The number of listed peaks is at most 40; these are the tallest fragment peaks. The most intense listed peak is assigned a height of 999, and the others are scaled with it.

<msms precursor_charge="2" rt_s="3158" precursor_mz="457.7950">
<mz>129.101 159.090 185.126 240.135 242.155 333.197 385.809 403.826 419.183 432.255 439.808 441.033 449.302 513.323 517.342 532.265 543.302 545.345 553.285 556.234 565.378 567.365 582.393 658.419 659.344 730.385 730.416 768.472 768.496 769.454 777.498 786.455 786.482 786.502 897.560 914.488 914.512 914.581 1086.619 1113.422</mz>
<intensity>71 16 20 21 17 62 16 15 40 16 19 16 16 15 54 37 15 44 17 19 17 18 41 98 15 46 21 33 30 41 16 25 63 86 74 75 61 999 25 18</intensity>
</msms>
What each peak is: 129.10 y(1)-H2O; 159.09 imm. W; 240.14 b(2)-NH3; 333.20 y(2); 432.26 y(3); 545.35 y(4); 565.38 b(5)-NH3; 582.39 b(5); 658.42 y(5); 768.47 b(6); 769.45 y(6)-NH3; 786.48 y(6); 914.58 precursor
First choice: KQILVWK
Conf.: 0.99
PTMs: none; Elemental formula: C45H75N11O9; Bonds covered: 6 of 6; From protein: Uncharacterized protein (D915_004263, A0A2H1C5M7); Protein positions: 40-46; Species: Fasciola hepatica; Precursor neutral mass: 913.575 Da; Order taken from the database: none

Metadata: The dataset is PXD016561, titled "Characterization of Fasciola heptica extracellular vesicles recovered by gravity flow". The biological material was derived from Fasciola hepatica. Conditions of this sample: material: extracellular vesicles from excretory-secretory products; time: adult stage, 5 h culture; extract: gravity flow dialysis isolation. The digesting enzyme was trypsin.